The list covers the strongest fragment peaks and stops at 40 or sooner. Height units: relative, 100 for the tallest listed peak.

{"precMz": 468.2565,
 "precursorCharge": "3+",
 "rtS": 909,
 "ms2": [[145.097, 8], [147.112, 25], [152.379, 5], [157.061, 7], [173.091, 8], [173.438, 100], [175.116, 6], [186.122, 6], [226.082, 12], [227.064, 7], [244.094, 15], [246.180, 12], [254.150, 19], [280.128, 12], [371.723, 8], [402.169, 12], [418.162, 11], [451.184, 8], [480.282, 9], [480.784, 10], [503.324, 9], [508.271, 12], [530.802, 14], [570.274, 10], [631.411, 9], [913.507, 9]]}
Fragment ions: y1 147.112 | b2-H2O 226.082 | b2-NH3 227.064 | b2 244.094 | y2 246.180 | y6-NH3++ 371.723 | y8++ 480.282 | y8++ iso1 480.784 | y4 503.324 | y9++ 530.802 | y5 631.411
First choice: (+42.01)-SNVTAEQKKEVK (confident, 99%)
PTMs: acetylation on the N-terminus
Chemical formula: C59H103N17O22
Monoisotopic mass: 1401.7464 Da
Protein: Nitrite and sulfite reductase subunit (CD630_17960, Q187A4)
Protein positions: 2-13
Organism: Clostridioides difficile
Neutral mass: 1401.748 Da
Residues whose order the peaks leave open: S1-N2, A5-Q7, K9-E10

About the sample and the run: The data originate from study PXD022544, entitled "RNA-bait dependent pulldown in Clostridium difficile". Source species: Clostridioides difficile 630. Experimental condition: strain: 630; material: cell lysate; extract: RNA-bait pull-down eluate (streptavidin beads). The peptides come from proteins digested with trypsin. Spectra from Orbitrap Fusion, fragmentation method HCD.